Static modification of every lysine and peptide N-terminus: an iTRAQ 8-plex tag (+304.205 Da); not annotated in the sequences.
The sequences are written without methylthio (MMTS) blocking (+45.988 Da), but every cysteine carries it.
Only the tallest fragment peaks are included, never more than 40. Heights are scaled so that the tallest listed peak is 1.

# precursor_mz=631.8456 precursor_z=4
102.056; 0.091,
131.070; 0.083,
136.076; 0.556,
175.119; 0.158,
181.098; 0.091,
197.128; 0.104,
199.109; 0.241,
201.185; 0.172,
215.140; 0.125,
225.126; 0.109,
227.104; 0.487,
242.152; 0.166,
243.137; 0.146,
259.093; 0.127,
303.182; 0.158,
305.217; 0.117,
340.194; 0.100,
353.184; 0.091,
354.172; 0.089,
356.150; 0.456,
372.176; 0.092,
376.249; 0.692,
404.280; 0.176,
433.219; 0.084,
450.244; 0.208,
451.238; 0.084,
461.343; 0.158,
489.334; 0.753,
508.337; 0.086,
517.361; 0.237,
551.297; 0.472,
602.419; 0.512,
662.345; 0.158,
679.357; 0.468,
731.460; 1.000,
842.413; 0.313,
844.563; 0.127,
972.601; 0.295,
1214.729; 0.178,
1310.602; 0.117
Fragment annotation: 102.06 -> imm. E | 136.08 -> imm. Y | 175.12 -> y1 | 199.11 -> internal EP-CO | 227.10 -> internal EP | 242.15 -> internal LQ | 259.09 -> internal EE | 372.18 -> internal EEL | 376.25 -> b1 | 433.22 -> y3-NH3 | 450.24 -> y3 | 461.34 -> a2 | 489.33 -> b2 | 551.30 -> y4 | 602.42 -> b3 | 679.36 -> y5 | 731.46 -> b4 | 842.41 -> y6 | 972.60 -> b6 | 1214.73 -> b8
Likeliest peptide: ALLELQLEPEELYQTFQR
Certainty: 0.99
Molecular formula: C108[13C]7H182N27[15N]O35
Monoisotopic mass: 2523.3528 Da
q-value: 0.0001

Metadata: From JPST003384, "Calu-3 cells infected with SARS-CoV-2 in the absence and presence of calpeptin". The sample under study is from Homo sapiens. Proteolysis: trypsin. The measurements were made on TripleTOF 5600.